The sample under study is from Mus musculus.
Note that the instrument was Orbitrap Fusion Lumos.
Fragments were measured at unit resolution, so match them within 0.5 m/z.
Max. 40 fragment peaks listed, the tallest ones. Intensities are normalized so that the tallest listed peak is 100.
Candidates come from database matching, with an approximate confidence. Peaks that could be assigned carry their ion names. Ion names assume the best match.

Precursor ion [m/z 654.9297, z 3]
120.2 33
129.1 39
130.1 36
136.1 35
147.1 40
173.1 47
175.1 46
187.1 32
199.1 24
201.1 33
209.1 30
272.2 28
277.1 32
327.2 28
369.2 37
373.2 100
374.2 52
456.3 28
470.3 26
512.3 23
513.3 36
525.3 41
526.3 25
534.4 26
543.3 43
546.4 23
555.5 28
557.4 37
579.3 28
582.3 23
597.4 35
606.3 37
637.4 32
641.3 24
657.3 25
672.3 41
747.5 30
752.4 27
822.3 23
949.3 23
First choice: unassigned